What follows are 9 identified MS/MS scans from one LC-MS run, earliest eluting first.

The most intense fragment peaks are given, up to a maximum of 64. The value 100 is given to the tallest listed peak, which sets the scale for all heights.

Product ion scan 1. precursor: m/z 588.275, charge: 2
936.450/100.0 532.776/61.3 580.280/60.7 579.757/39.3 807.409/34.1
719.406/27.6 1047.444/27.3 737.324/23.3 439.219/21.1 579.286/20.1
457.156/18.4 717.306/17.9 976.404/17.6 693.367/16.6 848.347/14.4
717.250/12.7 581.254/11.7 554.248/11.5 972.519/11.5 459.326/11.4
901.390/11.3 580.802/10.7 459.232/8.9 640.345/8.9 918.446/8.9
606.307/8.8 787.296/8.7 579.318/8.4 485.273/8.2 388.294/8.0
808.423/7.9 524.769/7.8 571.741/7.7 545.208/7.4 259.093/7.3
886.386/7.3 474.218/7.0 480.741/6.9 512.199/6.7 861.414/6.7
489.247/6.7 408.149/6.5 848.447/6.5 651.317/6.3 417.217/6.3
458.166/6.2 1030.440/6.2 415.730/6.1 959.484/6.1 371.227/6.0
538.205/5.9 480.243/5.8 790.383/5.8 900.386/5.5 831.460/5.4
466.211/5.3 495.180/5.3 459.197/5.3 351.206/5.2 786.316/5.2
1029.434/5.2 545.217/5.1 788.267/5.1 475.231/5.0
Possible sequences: {"KAQMYDYEK": "secure, 99%"}
Modified residues: none
Elemental formula: C52H78N12O17S
Calculated mass: 1174.5329 Da
Explained intensity: 23%
Bonds covered: 8 of 8
Peaks accounted for: 439.219 is y3 | 459.232 is b4 | 554.248 is y4 | 579.757 is precursor-NH3^2+ | 717.306 is y5 | 737.324 is b6 | 848.347 is y6 | 900.386 is b7 | 976.404 is y7 | 1029.434 is b8 | 1030.440 is b8 isotope | 1047.444 is y8

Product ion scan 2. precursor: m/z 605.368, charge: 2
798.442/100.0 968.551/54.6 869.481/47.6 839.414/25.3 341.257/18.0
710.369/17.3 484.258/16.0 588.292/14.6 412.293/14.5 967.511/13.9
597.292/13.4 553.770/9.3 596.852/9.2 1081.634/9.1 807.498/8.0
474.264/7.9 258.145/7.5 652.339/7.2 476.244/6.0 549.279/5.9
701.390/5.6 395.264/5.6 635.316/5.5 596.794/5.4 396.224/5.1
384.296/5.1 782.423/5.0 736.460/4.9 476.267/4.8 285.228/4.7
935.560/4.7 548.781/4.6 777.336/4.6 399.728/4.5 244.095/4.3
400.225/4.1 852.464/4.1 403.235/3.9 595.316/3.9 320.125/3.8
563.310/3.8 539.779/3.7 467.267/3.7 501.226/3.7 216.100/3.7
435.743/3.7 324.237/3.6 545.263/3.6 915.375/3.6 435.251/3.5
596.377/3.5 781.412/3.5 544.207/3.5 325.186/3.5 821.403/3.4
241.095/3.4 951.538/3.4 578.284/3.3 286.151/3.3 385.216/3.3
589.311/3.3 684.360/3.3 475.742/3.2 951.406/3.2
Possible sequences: {"KIVAPLNAQQK": "secure, 99%"}
Modified residues: none
Elemental formula: C54H96N16O15
Calculated mass: 1208.7241 Da
Explained intensity: 61%
Bonds covered: 8 of 10
Peaks accounted for: 258.145 is y2-NH3 | 286.151 is y5-NH3^2+ | 325.186 is internal PLN | 341.257 is b3 | 384.296 is a4 | 385.216 is y3-H2O | 395.264 is b4-NH3 | 396.224 is internal APLN | 399.728 is y7^2+ | 403.235 is y3 | 412.293 is b4 | 435.251 is y8^2+ | 474.264 is y4 | 476.267 is y9-NH3^2+ | 596.852 is precursor-NH3^2+ | 652.339 is internal PLNAQQ | 684.360 is y6-NH3 | 701.390 is y6 | 736.460 is b7 | 781.412 is y7-NH3 | 798.442 is y7 | 807.498 is b8 | 852.464 is y8-NH3 | 869.481 is y8 | 935.560 is b9 | 951.538 is y9-NH3 | 968.551 is y9 | 1081.634 is y10
Probably co-isolated: NEKEFESSLK, 2+, precursor 605.80. Ions: 501.226 is b4 | 710.369 is y6 | 777.336 is b6 | 839.414 is y7 | 951.406 is b8 | 967.511 is y8

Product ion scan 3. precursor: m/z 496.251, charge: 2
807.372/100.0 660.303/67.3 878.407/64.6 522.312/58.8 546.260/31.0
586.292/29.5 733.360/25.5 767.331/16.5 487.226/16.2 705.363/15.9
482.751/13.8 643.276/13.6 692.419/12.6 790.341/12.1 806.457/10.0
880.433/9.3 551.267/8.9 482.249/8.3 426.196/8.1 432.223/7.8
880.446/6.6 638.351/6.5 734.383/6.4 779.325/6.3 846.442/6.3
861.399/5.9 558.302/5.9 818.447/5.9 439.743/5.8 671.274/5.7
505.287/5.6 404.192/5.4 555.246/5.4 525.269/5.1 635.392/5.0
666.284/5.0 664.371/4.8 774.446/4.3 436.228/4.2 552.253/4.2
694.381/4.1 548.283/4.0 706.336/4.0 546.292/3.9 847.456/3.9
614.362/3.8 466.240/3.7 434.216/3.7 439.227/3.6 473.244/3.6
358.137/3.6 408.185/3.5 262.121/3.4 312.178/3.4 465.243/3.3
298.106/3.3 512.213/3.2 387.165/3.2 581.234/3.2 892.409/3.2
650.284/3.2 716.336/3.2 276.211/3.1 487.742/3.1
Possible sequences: {"LAFNNQER": "secure, 99%"}
Modified residues: none
Elemental formula: C42H66N14O14
Calculated mass: 990.4883 Da
Explained intensity: 42%
Bonds covered: 5 of 7
Peaks accounted for: 404.192 is y6^2+ | 432.223 is y3 | 546.260 is y4 | 643.276 is y5-NH3 | 660.303 is y5 | 790.341 is y6-NH3 | 807.372 is y6 | 878.407 is y7

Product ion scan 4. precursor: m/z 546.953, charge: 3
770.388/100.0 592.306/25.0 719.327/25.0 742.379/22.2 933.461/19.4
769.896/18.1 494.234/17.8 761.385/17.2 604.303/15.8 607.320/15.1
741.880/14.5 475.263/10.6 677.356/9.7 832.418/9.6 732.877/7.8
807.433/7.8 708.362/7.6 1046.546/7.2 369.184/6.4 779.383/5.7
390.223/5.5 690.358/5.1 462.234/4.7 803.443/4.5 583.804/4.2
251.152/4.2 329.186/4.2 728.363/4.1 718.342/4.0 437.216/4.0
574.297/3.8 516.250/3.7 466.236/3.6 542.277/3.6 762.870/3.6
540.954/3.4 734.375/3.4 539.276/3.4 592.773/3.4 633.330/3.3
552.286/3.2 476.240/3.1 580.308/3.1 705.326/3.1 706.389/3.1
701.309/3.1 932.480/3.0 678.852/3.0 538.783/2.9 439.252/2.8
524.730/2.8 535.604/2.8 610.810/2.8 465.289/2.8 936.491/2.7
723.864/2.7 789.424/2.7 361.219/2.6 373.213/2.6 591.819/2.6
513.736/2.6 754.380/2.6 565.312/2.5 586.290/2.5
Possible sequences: {"VGEGIHLTLNENSVR picked at isotope +1": "probable, 90%"}
Modified residues: none
Elemental formula: C69H116N22O24
Calculated mass: 1636.8533 Da
Explained intensity: 21%
Bonds covered: 8 of 14
Peaks accounted for: 361.219 is y3 | 437.216 is internal EGIH | 475.263 is y4 | 540.954 is precursor-NH3^3+ | 586.290 is y5-H2O | 591.819 is y10^2+ | 604.303 is y5 | 706.389 is b7 | 718.342 is y6 | 723.864 is b14-NH3^2+ | 732.877 is y13-NH3^2+ | 761.385 is y14-NH3^2+ | 769.896 is y14^2+ | 789.424 is b8-H2O | 807.433 is b8 | 932.480 is y8

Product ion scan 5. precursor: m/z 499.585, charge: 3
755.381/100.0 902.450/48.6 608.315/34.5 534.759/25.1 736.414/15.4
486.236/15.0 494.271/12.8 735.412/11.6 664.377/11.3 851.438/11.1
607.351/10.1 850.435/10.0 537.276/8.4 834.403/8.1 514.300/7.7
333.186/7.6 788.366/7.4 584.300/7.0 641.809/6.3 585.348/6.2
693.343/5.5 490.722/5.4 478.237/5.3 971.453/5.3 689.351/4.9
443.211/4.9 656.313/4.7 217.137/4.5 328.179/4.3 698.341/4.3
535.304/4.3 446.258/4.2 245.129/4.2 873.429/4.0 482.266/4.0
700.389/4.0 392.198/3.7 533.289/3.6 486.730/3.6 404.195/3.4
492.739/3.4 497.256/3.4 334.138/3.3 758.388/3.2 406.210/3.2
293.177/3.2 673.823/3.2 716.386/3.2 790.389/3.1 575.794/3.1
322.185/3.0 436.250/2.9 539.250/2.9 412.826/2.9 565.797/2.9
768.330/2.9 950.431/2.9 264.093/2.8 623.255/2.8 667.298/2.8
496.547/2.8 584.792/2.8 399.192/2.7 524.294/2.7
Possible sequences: {"TLDVPHDWSIEGK": "secure, 99%"}
Modified residues: none
Elemental formula: C67H101N17O22
Calculated mass: 1495.7307 Da
Explained intensity: 16%
Bonds covered: 8 of 12
Peaks accounted for: 446.258 is y4 | 486.236 is y8^2+ | 533.289 is y5 | 534.759 is y9^2+ | 584.300 is y10^2+ | 641.809 is y11^2+ | 689.351 is y12-H2O^2+ | 698.341 is y12^2+ | 834.403 is y7 | 971.453 is y8

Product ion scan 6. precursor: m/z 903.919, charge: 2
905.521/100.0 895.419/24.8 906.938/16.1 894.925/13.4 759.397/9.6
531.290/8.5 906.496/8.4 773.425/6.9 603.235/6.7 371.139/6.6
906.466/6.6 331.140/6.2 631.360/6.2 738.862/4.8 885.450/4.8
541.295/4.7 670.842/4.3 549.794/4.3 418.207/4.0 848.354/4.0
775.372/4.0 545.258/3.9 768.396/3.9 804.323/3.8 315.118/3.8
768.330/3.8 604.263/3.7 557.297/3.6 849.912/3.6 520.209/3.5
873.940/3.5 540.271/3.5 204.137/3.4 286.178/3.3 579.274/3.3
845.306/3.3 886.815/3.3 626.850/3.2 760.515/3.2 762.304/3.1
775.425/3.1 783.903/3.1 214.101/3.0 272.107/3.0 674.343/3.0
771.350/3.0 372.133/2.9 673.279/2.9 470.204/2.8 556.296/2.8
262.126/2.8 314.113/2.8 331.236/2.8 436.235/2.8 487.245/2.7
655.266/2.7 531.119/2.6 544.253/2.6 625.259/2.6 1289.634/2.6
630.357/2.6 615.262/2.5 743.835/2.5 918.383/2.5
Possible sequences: {"QMAGMTAEDLEVLNER": "probable, 90%"}
Modified residues: none
Elemental formula: C73H123N21O28S2
Calculated mass: 1805.8288 Da
Explained intensity: 24%
Bonds covered: 5 of 15
Peaks accounted for: 314.113 is b3-NH3 | 331.140 is b3 | 371.139 is b4-NH3 | 418.207 is y3 | 531.290 is y4 | 603.235 is b6-NH3 | 630.357 is y5 | 673.279 is b7-H2O | 738.862 is y13^2+ | 759.397 is y6 | 894.925 is precursor-H2O^2+ | 895.419 is precursor-NH3^2+

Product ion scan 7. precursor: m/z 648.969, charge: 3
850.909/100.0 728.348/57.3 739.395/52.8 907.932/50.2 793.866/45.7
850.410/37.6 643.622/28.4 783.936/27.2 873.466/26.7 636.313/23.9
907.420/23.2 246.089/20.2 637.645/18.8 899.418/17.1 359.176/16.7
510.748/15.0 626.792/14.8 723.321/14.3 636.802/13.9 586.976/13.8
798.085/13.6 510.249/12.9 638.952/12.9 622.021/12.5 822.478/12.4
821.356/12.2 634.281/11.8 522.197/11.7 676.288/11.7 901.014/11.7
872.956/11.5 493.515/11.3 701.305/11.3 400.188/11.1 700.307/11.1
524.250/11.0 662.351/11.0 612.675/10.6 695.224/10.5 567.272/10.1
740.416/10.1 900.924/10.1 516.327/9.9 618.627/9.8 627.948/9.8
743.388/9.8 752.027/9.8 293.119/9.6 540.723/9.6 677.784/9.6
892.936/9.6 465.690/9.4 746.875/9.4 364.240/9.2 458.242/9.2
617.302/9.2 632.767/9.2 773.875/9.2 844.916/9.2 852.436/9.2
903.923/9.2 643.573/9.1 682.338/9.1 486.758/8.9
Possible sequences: {"MNLMWNTDKEYMAGLK": "probable, 90%"}
Modified residues: none
Elemental formula: C85H133N21O25S3
Calculated mass: 1943.8944 Da
Explained intensity: 20%
Bonds covered: 4 of 15
Peaks accounted for: 246.089 is b2 | 359.176 is b3 | 567.272 is y14^3+ | 626.792 is y11-NH3^2+ | 676.288 is b5 | 728.348 is y12^2+ | 793.866 is y13^2+ | 850.410 is y14^2+

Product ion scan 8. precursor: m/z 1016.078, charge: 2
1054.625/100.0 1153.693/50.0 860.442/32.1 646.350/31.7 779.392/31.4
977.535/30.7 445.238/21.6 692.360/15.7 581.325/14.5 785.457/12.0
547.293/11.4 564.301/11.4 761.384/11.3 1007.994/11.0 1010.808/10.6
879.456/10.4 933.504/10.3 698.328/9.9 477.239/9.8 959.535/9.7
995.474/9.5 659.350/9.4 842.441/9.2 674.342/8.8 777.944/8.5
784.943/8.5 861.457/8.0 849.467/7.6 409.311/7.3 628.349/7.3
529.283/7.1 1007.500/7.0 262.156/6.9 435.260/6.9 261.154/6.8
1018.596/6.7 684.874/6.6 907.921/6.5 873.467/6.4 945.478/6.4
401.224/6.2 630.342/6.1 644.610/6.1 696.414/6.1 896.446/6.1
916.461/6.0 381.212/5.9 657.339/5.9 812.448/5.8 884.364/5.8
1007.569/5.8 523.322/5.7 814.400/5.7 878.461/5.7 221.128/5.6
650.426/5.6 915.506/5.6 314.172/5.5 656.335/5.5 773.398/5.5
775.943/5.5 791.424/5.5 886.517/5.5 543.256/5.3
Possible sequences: {"TFTITQSVVPVLVNATVNK": "probable, 90%"}
Modified residues: none
Elemental formula: C92H155N23O28
Calculated mass: 2030.1412 Da
Explained intensity: 48%
Bonds covered: 7 of 18
Peaks accounted for: 221.128 is a2 | 261.154 is y2 | 523.322 is internal PVLVN | 564.301 is b5 | 646.350 is y6 | 692.360 is b6 | 761.384 is b7-H2O | 775.943 is y15-H2O^2+ | 779.392 is b7 | 860.442 is b8-H2O | 878.461 is b8 | 977.535 is b9 | 1007.569 is precursor-NH3^2+ | 1054.625 is y10 | 1153.693 is y11

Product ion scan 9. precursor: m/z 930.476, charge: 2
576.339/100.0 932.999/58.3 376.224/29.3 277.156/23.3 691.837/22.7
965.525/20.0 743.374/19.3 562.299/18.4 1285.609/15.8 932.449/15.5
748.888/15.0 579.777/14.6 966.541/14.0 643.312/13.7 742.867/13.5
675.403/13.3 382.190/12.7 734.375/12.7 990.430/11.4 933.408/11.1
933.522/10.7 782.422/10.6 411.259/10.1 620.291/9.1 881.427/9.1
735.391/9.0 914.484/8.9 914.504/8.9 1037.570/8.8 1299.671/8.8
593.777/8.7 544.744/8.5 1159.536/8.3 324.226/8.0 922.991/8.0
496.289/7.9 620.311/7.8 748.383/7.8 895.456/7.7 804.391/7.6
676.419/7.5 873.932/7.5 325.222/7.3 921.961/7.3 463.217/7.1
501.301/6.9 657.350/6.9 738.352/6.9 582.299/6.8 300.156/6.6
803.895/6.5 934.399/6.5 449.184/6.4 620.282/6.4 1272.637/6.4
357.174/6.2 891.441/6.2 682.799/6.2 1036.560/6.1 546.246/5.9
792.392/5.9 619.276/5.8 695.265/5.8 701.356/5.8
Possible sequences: {"LYVWFDAPIGYISSTK": "probable, 90%"}
Modified residues: none
Elemental formula: C91H130N18O24
Calculated mass: 1858.9505 Da
Explained intensity: 22%
Bonds covered: 6 of 15
Peaks accounted for: 277.156 is b2 | 376.224 is b3 | 562.299 is b4 | 734.375 is y13-NH3^2+ | 738.352 is y7-NH3 | 742.867 is y13^2+ | 743.374 is y13^2+ isotope | 792.392 is y14^2+ | 873.932 is y15^2+ | 921.961 is precursor-NH3^2+ | 965.525 is y9 | 1036.560 is y10

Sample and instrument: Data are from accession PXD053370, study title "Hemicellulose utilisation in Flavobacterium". The sample is from Flavobacterium sp. F52. Whole-cell proteomics of Flavobacterium strains grown on xyloglucan versus glucose as sole carbon source to identify the machinery for xyloglucan utilisation. Triplicate cultures were compared by label-free quantification, revealing an induced polysaccharide utilisation locus (XyGUL). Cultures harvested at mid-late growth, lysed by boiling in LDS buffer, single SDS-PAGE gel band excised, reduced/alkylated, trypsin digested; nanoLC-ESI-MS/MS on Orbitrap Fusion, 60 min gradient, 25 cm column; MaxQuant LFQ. Sample conditions: strain: DSM2064 (UW101); material: whole cells; medium: minimal A medium with xyloglucan. The digestion used trypsin. Spectrometer: Orbitrap Fusion.